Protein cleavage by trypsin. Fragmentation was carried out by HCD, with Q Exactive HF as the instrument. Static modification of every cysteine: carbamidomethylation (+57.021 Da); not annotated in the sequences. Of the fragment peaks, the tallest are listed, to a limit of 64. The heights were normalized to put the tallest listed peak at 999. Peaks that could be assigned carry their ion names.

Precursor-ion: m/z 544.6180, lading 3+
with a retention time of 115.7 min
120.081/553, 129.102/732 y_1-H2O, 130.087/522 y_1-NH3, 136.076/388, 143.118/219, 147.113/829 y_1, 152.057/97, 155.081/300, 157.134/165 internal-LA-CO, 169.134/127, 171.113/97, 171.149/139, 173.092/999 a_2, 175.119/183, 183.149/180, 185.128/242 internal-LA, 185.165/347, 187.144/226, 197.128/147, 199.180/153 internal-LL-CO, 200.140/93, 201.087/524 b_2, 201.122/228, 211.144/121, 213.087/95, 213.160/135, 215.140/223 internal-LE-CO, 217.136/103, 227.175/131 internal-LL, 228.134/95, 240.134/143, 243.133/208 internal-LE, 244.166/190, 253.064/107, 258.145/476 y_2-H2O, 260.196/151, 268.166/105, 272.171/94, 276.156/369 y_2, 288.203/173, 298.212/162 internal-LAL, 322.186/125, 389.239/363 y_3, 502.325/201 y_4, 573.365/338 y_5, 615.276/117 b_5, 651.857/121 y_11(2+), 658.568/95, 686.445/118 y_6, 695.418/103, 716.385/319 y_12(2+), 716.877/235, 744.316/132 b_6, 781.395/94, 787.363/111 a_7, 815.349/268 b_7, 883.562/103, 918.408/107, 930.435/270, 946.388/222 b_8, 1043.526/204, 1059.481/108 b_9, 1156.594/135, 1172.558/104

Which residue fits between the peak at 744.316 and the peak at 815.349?
For a gap of 71.033, the match is alanine (A), with residue mass 71.037.

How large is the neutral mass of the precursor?
1630.832 Da, which is the difference m/z − 1.00728 multiplied by 3.

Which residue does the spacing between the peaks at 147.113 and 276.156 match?
That is a gap of 129.043, so it matches glutamate (E) (residue mass 129.043).

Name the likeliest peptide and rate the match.
  AEEEREAMLALLEK - 99%

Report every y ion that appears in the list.
y1, y2, y3, y4, y5, y6, y11 and y12.

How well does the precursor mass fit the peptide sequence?
From the calculated m/z, 544.6152, an error of +5.2 ppm follows.

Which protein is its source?
Uncharacterized protein (CELE_ZK1053.2, O45994, Caenorhabditis elegans), residues 426 to 439.